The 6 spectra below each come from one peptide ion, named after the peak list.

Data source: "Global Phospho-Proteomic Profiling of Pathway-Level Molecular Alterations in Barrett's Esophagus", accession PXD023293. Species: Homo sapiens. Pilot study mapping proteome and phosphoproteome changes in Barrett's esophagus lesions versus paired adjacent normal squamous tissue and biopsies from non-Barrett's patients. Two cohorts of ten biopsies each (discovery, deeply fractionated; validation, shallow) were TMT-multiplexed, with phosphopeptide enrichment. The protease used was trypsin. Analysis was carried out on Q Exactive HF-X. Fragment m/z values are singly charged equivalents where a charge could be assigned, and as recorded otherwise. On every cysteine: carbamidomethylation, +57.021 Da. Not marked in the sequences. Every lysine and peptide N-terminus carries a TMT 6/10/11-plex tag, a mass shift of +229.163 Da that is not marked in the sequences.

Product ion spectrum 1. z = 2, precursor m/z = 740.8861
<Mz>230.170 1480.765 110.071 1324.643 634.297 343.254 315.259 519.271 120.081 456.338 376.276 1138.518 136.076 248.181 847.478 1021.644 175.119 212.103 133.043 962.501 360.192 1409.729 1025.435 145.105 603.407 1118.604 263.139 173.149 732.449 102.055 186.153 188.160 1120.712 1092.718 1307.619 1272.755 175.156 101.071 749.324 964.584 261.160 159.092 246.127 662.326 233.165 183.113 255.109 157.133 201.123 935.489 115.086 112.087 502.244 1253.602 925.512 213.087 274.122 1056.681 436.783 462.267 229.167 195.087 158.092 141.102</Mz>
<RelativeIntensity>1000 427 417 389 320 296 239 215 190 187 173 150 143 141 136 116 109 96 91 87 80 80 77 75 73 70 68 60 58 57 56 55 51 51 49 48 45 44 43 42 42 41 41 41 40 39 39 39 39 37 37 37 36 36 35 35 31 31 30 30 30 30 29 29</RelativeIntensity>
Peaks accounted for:
- y_4, 519.271
- y_5, 634.297
- y_6, 749.324
- y_8, 1025.435
- y_9, 1138.518
- b_1, 343.254
- b_2, 456.338
- b_3, 603.407
- b_4, 732.449
- b_5, 847.478
- b_6, 962.501
- b_7, 1118.604
- y_4-NH3, 502.244
- a_1, 315.259
- precursor, 1480.765
- E immonium, 102.055
- R-NH3 immonium, 112.087
- F immonium, 120.081
- C(cam) immonium, 133.043
- tag ion, 230.170
Ranking:
1. IIFEDDRCLA: 99%
Precursor mass error: -1.2 ppm
Cleavages seen: 7 of 9
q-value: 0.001
Neutral mass: 1479.758 Da
Order not fixed by the main ion series: C8-A10

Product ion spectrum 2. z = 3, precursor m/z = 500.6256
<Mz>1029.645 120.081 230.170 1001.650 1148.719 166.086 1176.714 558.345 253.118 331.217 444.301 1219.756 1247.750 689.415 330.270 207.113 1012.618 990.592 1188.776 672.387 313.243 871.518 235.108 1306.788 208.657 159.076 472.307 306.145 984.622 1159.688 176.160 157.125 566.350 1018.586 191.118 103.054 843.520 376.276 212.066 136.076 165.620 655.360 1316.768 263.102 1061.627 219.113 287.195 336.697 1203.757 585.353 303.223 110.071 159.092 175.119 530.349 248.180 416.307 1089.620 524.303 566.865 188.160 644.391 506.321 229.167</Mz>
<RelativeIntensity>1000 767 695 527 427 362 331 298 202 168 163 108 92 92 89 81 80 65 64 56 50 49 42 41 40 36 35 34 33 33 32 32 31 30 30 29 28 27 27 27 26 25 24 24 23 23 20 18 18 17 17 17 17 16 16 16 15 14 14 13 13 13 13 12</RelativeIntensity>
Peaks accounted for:
- y_1, 166.086
- y_2, 253.118
- b_1, 331.217
- b_2, 444.301
- b_3, 558.345
- b_4, 672.387
- b_5, 1029.645
- b_6, 1176.714
- b_7, 1247.750
- y_2-H2O, 235.108
- y_3-H2O, 306.145
- b_4-NH3, 655.360
- b_5-NH3, 1012.618
- b_5-H2O^2, 506.321
- b_6-NH3, 1159.688
- b_8-H2O, 1316.768
- a_1, 303.223
- a_2, 416.307
- a_3, 530.349
- a_4, 644.391
- a_5, 1001.650
- a_6, 1148.719
- a_7, 1219.756
- int. AS, 159.076
- int. FA-CO, 191.118
- int. FA, 219.113
- int. NK, 472.307
- F immonium, 120.081
- tag ion, 230.170
Ranking:
1. TLNNKFASF: 99%
Precursor mass error: +0.0 ppm
Cleavages seen: 8 of 8
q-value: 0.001
Neutral mass: 1498.855 Da
Order not fixed by the main ion series: none

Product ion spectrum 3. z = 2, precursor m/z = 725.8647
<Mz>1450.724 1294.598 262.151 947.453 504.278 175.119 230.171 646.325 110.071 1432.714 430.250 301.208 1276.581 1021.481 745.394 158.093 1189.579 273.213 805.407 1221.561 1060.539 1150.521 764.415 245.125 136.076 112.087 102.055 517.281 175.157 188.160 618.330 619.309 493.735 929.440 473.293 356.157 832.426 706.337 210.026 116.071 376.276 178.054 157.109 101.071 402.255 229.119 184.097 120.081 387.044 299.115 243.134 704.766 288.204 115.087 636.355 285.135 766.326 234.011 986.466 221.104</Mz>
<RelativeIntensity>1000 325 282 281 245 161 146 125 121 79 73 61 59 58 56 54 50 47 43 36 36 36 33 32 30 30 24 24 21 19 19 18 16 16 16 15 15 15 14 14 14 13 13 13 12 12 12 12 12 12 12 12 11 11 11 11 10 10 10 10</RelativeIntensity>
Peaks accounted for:
- y_1, 175.119
- y_2, 262.151
- y_4, 504.278
- y_5, 619.309
- y_6, 706.337
- y_7, 805.407
- y_9, 1021.481
- y_10, 1150.521
- b_1, 301.208
- b_2, 430.250
- b_3, 517.281
- b_4, 646.325
- b_5, 745.394
- b_6, 832.426
- b_7, 947.453
- b_8, 1060.539
- b_9, 1189.579
- y_1-H2O, 157.109
- y_1-NH3, 158.093
- y_2-NH3, 245.125
- b_7-H2O, 929.440
- a_1, 273.213
- a_2, 402.255
- a_4, 618.330
- precursor, 1450.724
- int. EV, 229.119
- int. IE, 243.134
- E immonium, 102.055
- R-NH3 immonium, 112.087
- tag ion, 230.171
Ranking:
1. AESEVSDIESR: 99%
Precursor mass error: -0.1 ppm
Cleavages seen: 10 of 10
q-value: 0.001
Neutral mass: 1449.715 Da
Order not fixed by the main ion series: none

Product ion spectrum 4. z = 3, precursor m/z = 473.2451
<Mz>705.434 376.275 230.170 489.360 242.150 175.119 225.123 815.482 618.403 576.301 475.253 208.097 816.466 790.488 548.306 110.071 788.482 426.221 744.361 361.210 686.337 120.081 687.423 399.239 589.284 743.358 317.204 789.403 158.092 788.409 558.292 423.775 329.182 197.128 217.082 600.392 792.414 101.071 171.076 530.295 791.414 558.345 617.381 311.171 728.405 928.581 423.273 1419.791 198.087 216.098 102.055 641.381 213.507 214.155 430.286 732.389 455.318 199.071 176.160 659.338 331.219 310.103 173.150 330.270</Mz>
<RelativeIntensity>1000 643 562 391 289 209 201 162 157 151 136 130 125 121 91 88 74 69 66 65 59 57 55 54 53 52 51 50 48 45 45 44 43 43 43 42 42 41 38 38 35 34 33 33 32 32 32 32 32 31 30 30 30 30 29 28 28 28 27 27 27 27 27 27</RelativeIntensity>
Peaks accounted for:
- y_1, 175.119
- y_3, 426.221
- y_4, 589.284
- y_5, 686.337
- y_6, 743.358
- b_1, 361.210
- b_2, 475.253
- b_3, 576.301
- b_5, 732.389
- y_1-NH3, 158.092
- b_3-H2O, 558.292
- a_3, 548.306
- H immonium, 110.071
- tag ion, 230.170
Ranking:
1. MNTVGPYHNR: 99%
Precursor mass error: -0.0 ppm
Cleavages seen: 8 of 9
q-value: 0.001
Neutral mass: 1416.713 Da
Order not fixed by the main ion series: H8-N9

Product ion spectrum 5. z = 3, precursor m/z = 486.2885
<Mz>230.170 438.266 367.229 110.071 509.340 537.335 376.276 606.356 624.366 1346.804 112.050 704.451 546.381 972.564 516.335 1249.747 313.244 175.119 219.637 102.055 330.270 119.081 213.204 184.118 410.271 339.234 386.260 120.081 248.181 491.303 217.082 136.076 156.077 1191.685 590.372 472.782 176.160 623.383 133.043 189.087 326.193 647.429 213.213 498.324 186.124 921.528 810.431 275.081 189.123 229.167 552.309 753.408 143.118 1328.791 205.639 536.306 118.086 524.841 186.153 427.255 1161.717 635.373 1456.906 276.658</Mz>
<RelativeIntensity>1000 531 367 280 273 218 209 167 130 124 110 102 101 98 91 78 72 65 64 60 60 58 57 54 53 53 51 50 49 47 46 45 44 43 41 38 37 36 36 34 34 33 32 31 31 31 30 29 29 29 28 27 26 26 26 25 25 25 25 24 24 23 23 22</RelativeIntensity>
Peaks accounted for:
- y_1, 118.086
- y_2, 189.123
- y_3, 546.381
- y_4, 647.429
- y_5, 704.451
- b_1, 367.229
- b_1^2, 184.118
- b_2, 438.266
- b_2^2, 219.637
- b_3, 537.335
- b_4, 624.366
- b_5, 753.408
- b_6, 810.431
- b_4-H2O, 606.356
- a_1, 339.234
- a_2, 410.271
- a_3, 509.340
- int. SE-CO, 189.087
- int. SE, 217.082
- int. GTK-H2O, 498.324
- int. GTK, 516.335
- E immonium, 102.055
- H immonium, 110.071
- tag ion, 230.170
Ranking:
1. HAVSEGTKAV: 99%
Precursor mass error: -1.0 ppm
Cleavages seen: 9 of 9
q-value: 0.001
Neutral mass: 1455.844 Da
Order not fixed by the main ion series: none

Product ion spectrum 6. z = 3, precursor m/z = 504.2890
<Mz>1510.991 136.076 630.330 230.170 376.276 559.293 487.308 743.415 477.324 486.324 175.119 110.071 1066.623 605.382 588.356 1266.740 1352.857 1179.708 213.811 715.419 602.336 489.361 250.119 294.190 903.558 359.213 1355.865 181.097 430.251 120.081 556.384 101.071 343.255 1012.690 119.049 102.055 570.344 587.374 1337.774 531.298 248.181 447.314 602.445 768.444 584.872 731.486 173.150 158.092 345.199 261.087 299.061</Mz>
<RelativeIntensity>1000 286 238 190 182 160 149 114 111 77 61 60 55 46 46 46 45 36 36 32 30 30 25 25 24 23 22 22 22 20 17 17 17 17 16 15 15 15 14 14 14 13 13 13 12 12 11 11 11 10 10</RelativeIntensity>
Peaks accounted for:
- y_1, 376.276
- y_2, 477.324
- y_3, 605.382
- y_4, 768.444
- b_1, 359.213
- b_2, 430.251
- b_3, 559.293
- b_4, 630.330
- b_5, 743.415
- y_3-H2O, 587.374
- y_3-NH3, 588.356
- y_3-H2O^2, 294.190
- a_3, 531.298
- a_4, 602.336
- a_5, 715.419
- Q immonium, 101.071
- E immonium, 102.055
- Y immonium, 136.076
- tag ion, 230.170
Ranking:
1. EAEALYQTK: 99%
Precursor mass error: +0.5 ppm
Cleavages seen: 8 of 8
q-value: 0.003
Neutral mass: 1509.845 Da
Order not fixed by the main ion series: none